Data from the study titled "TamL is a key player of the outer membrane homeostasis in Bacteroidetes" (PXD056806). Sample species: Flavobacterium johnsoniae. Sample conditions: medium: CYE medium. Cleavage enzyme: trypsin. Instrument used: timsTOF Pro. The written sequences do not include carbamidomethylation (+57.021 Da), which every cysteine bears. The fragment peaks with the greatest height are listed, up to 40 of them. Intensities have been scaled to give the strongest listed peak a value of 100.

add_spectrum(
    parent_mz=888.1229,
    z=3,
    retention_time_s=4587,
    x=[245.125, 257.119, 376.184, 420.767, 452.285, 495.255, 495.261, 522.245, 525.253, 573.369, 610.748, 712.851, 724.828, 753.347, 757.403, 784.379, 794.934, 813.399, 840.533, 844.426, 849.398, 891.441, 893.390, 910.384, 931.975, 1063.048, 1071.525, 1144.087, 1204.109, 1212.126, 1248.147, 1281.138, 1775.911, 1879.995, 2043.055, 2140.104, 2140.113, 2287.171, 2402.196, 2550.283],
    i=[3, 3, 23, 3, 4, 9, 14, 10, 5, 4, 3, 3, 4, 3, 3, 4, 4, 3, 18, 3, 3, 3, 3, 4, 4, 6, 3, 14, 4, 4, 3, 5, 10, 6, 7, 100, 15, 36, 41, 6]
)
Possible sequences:
  LFDFPYYQQETYNLPVALANKK (very likely, 90%)
Chemical formula: C127H184N28O35
Mass error: -0.4 ppm
Matched intensity: 66%
Bonds covered: 8 of 21
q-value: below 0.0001
Protein match: AMP-dependent synthetase and ligase (Fjoh_4728, A5FAN8)
Residues: 7-28
Species: Flavobacterium johnsoniae
Measured neutral mass: 2661.347 Da
Peak assignments:
y18: 2140.104
y20: 2402.196
y19: 2287.171
b3: 376.184
y8: 840.533
y19++: 1144.087
y17: 2043.055
y16: 1879.995
y5: 573.369
y14++: 794.934
int. PVALA: 452.285
y16-NH3++: 931.975
int. FP: 245.125
y8++: 420.767